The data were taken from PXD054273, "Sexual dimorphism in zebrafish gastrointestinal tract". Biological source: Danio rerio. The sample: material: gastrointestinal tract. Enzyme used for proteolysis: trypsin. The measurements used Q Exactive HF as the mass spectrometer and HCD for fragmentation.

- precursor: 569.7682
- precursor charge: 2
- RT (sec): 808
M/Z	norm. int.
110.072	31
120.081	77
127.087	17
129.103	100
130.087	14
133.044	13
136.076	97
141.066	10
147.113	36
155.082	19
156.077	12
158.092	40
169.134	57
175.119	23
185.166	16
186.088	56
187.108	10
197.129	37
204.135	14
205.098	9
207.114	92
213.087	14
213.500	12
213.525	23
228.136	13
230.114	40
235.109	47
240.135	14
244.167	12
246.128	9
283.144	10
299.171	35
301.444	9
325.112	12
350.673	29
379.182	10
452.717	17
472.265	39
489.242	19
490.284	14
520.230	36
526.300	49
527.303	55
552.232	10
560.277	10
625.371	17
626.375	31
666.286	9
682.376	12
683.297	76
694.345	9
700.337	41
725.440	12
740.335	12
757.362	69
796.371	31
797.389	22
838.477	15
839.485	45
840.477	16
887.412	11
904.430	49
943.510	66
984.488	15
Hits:
1) AYFGPNNNNK (confidence 99%)
Mods: none; Molecular formula: C50H71N15O16; Mass error: +1.3 ppm; Explained intensity: 38%; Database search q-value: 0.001; From protein: Endonuclease domain-containing 1 protein (LOC137496108, A0AB32TUK4); Observed mass: 1137.522 Da
Matched peaks: {"120.081": "F immonium", "129.103": "y1-H2O", "130.087": "y1-NH3", "136.076": "Y immonium", "147.113": "y1", "207.114": "a2", "235.109": "b2", "350.673": "y6²⁺", "379.182": "y7²⁺", "452.717": "y8²⁺", "489.242": "y4", "700.337": "y6", "740.335": "y7-NH3", "757.362": "y7", "904.430": "y8"}